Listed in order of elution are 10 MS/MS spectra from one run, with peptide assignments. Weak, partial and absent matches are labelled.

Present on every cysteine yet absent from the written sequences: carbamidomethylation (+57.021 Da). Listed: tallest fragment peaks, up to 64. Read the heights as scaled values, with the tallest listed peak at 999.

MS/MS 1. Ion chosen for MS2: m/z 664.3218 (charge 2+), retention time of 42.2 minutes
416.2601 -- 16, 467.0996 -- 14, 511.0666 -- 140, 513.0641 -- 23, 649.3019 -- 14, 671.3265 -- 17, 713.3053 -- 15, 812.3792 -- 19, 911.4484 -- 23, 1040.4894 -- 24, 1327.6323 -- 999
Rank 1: SVTEVVVGDDTGK and a sodium ion in place of a proton (+21.982 Da), position not fixed by the fragments
Conf.: tentative
What each peak is:
ion	m/z
y(7)	713.3053
y(8)	812.3792
y(9)	911.4484
y(10)	1040.4894
precursor	1327.6323

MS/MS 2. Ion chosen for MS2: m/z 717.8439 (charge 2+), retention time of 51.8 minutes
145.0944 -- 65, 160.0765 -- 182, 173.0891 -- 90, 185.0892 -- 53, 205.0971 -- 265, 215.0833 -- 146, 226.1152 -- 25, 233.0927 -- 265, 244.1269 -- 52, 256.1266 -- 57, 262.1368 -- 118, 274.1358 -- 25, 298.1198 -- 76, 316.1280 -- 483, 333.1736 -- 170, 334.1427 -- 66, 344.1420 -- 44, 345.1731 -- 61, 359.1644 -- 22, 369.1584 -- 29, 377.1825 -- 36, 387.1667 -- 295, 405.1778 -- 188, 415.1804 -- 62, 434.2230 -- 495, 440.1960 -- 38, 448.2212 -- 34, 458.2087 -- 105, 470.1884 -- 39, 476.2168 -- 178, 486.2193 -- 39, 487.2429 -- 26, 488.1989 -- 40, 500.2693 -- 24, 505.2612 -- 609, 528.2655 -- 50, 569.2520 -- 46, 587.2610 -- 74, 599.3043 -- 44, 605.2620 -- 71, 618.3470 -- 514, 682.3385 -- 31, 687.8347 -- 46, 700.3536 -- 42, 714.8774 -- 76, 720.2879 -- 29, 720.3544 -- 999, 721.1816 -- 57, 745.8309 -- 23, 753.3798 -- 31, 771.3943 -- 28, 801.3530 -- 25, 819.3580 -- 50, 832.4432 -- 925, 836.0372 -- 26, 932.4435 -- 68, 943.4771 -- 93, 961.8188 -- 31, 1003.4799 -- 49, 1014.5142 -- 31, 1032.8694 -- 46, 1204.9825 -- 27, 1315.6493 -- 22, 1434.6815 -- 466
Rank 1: M(ox)T(-h2o)TAAEDVLATADK
Conf.: doubtful
Other contenders: M(ox)TT(-h2o)AAEDVLATADK (doubtful); M(ox)TTAAE(-h2o)DVLATADK (doubtful)
What each peak is under the best match:
ion	m/z
y(2)	262.1368
y(3)	333.1736
y(4)	434.2230
y(5)	505.2612
y(6)	618.3470
y(8)	832.4432
y(2)-H2O	244.1269
y(5)-H2O	487.2429
y(9)-H2O	943.4771
y(10)-H2O	1014.5142
precursor	1434.6815
int T(-h2o)TA	256.1266
int EDV	344.1420
int AEDV	415.1804

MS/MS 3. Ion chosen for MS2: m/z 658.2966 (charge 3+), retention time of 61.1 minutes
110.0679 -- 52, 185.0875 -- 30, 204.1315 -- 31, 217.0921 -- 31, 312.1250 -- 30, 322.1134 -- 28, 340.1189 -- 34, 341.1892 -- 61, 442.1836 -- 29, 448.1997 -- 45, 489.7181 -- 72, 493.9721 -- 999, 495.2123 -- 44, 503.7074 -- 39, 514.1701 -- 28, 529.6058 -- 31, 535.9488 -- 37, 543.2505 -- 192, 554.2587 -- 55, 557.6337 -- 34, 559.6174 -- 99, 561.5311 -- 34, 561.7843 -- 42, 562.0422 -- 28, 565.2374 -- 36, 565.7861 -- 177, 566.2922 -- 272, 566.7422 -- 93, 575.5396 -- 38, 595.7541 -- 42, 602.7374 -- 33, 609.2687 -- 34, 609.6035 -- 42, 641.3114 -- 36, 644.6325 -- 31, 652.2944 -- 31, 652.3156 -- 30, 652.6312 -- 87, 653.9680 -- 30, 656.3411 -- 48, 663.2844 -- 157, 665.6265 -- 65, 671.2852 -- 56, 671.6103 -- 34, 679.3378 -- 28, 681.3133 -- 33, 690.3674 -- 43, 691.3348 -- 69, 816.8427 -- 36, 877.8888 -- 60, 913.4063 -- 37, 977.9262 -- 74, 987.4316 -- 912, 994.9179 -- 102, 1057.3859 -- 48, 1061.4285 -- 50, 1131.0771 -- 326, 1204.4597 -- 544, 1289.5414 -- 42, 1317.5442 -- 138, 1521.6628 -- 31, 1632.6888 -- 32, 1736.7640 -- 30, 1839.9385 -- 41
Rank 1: FAETNNLNFDLLSDHGK with a potassium ion in place of a proton (+37.956 Da) (unlocalised)
Conf.: tentative
What each peak is:
ion	m/z
y(2)	204.1315
y(3)	341.1892
y(5)	543.2505
y(6)	656.3411
y(15)++	877.8888
y(16)++	913.4063
y(16)+++	609.2687
b(10)	1204.4597
b(11)	1317.5442
b(14)	1632.6888
y(15)-H2O	1736.7640
precursor-H2O+++	652.2944
y(16)+++ isotope	609.6035

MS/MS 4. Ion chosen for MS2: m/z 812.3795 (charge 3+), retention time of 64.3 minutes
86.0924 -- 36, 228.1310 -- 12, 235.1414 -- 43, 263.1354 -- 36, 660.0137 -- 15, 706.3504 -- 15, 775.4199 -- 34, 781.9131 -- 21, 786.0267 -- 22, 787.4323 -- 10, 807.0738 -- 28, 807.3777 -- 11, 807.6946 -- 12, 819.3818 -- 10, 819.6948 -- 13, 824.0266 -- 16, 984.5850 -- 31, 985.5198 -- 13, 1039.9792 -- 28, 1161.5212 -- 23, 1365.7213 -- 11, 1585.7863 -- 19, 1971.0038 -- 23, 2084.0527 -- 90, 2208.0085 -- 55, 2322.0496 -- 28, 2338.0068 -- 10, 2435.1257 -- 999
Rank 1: no reliable match

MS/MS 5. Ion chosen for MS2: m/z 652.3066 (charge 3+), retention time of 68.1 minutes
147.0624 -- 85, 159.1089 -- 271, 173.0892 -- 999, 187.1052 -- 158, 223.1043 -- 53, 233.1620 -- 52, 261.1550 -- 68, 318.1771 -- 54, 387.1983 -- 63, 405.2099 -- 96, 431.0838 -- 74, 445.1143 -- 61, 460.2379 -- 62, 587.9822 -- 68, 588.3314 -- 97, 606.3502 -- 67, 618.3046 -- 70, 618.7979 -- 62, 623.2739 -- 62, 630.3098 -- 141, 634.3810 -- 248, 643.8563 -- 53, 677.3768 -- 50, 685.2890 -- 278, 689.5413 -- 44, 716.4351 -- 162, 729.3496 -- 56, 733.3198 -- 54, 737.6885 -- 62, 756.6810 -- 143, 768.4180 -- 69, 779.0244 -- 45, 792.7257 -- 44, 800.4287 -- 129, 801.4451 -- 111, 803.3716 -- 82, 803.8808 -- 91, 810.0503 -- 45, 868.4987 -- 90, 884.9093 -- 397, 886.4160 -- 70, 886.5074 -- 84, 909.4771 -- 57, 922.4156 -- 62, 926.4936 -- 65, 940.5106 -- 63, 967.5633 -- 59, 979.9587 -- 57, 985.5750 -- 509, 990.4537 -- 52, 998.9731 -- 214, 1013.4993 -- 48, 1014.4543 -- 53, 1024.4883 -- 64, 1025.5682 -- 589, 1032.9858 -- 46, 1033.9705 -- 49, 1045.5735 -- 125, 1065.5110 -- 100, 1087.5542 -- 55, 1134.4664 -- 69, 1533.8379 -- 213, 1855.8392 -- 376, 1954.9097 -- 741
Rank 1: unknown

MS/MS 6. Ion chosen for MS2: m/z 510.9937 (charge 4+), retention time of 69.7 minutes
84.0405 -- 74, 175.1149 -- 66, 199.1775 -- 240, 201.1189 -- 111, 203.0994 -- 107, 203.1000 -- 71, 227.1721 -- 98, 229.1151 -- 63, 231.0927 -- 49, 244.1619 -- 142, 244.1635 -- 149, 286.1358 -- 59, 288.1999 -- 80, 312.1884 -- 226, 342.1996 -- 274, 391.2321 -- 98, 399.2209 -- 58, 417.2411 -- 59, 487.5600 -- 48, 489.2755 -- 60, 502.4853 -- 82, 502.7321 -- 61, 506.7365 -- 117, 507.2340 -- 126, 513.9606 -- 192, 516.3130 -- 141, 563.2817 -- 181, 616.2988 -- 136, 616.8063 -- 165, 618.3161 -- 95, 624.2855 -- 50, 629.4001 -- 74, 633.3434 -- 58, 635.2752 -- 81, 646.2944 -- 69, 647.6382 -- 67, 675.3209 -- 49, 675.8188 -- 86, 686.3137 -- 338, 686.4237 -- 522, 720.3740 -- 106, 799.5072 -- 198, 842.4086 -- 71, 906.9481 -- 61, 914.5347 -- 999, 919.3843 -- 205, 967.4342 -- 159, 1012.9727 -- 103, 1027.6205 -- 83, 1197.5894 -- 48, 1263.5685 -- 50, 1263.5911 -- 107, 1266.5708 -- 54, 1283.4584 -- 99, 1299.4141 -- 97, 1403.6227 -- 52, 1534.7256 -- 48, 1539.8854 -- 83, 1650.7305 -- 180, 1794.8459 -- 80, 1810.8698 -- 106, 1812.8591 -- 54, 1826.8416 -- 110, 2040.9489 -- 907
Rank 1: TEQGDLLQVLGASQGDFPK with a calcium ion in place of two protons (+37.947 Da); the site is not settled
Conf.: doubtful
What each peak is:
ion	m/z
y(2)	244.1635
y(3)	391.2321
y(5)	563.2817
y(17)	1810.8698
b(12)	1263.5911
b(16)	1650.7305
a(2)	203.1000
precursor-NH3++++	506.7365
precursor	2040.9489

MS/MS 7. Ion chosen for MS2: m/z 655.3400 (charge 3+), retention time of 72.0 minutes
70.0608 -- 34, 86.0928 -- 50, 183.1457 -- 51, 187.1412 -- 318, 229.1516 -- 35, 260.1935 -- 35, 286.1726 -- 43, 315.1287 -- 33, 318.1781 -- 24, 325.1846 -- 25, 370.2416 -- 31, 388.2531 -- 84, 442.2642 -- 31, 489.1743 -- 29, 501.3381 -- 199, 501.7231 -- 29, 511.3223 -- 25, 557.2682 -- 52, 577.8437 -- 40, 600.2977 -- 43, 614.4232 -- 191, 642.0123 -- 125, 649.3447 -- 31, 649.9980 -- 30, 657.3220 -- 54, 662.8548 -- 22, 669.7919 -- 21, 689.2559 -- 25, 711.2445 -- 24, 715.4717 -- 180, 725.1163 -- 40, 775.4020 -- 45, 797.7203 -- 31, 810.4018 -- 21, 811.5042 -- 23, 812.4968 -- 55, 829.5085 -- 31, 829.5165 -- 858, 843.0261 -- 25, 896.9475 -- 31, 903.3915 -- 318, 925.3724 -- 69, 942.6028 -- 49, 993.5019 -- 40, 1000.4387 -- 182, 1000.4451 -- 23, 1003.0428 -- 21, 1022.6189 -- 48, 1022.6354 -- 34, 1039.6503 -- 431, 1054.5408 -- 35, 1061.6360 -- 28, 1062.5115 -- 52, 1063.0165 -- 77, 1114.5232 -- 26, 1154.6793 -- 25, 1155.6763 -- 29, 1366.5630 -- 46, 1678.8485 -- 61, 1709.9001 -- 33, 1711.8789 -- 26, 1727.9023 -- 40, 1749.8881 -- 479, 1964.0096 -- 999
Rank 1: unknown

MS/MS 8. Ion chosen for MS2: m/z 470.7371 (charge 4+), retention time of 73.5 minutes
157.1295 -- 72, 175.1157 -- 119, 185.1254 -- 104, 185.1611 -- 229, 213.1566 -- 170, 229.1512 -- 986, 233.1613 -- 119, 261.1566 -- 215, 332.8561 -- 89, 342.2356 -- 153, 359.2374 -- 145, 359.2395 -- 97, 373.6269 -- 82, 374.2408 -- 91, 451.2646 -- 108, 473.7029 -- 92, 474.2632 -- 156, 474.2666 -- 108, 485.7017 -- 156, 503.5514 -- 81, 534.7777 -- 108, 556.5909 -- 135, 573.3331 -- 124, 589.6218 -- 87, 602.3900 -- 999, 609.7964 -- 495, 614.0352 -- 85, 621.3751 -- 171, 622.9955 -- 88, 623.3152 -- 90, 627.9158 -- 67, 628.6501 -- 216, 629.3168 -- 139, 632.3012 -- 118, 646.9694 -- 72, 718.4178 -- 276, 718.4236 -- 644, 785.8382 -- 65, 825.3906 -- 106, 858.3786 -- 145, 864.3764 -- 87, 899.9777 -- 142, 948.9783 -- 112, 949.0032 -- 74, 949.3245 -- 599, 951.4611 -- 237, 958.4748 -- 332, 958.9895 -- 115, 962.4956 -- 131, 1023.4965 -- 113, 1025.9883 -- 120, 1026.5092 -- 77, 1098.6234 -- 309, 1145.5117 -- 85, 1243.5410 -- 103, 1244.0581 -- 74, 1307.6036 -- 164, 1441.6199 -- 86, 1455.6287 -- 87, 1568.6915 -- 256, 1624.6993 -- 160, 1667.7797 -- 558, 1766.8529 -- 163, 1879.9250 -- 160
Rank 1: IVVLDEIDSGLDVDALR with a calcium ion in place of two protons (+37.947 Da) (unlocalised)
Conf.: fairly confident
What each peak is:
ion	m/z
y(1)	175.1157
y(3)	359.2395
y(4)	474.2666
y(5)	573.3331
y(13)	1455.6287
y(14)	1568.6915
y(15)	1667.7797
y(16)	1766.8529
b(2)	213.1566
b(12)	1307.6036
y(15)-H2O++	825.3906
precursor	1879.9250

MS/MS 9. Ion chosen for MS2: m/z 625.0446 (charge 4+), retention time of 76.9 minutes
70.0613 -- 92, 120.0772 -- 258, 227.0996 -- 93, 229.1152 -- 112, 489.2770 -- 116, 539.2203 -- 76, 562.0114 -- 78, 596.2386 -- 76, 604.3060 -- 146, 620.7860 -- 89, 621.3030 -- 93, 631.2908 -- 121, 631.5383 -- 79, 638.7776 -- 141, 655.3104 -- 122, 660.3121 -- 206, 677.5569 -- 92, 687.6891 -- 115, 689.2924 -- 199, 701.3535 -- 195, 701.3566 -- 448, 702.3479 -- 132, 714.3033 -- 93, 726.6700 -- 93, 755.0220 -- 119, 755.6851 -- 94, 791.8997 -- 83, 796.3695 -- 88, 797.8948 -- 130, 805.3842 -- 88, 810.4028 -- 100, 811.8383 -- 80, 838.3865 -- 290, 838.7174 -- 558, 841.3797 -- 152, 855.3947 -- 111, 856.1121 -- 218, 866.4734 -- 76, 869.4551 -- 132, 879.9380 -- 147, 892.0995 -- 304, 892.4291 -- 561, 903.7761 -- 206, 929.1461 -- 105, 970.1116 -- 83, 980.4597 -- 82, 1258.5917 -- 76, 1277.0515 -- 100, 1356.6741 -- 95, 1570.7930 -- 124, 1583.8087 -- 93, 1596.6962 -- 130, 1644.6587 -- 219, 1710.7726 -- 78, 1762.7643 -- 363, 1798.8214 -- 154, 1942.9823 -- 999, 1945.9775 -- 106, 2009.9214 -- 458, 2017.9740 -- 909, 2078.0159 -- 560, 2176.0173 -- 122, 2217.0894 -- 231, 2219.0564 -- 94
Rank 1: FSSPELDLPVDGVMALSPDLNSR with a calcium ion in place of two protons (+37.947 Da); the site is not settled
Conf.: tentative
What each peak is:
ion	m/z
y(4)	489.2770
y(5)	604.3060
y(6)	701.3566
y(15)	1570.7930
y(20)	2176.0173
b(15)	1596.6962
y(13)-H2O	1356.6741
precursor-NH3++++	620.7860

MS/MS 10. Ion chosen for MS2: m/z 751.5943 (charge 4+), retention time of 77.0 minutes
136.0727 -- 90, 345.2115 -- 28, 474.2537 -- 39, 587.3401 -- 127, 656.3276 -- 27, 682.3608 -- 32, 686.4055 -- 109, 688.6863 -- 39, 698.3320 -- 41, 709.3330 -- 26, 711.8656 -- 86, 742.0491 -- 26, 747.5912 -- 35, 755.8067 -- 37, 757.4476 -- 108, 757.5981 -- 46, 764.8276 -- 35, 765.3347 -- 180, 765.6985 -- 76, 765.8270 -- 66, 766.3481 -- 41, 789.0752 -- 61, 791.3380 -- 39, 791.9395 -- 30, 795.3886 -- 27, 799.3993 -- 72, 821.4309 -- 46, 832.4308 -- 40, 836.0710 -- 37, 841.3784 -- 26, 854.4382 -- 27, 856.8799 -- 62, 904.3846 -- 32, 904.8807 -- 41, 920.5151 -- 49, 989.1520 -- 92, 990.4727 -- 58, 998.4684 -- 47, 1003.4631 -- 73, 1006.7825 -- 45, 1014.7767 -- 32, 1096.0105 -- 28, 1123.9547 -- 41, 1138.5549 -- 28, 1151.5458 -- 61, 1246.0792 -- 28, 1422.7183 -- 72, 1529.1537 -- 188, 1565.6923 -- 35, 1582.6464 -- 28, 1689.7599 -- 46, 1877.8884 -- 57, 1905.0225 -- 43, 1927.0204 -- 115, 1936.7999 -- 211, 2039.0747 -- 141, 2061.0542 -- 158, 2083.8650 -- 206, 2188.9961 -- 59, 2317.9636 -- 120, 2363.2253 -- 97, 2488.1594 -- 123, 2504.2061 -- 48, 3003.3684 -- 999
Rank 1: ANNSLWITTSPGDDAPEEFYAVIETPK, carrying a calcium ion in place of two protons (+37.947 Da) at an undetermined site
Conf.: tentative
What each peak is:
ion	m/z
y(3)	345.2115
y(4)	474.2537
y(5)	587.3401
y(6)	686.4055
y(7)	757.4476
y(8)	920.5151
y(12)	1422.7183
y(12)++	711.8656
b(7)	799.3993
b(18)	1936.7999
b(19)	2083.8650
b(21)	2317.9636
precursor	3003.3684
Imm-Y	136.0727

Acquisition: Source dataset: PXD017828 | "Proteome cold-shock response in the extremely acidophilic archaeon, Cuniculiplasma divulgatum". This one is from Cuniculiplasma divulgatum. Experimental condition: strain: S5 (JCM 30642T); material: cells; medium: modified DSMZ medium 88. Peptides were produced with trypsin as the protease.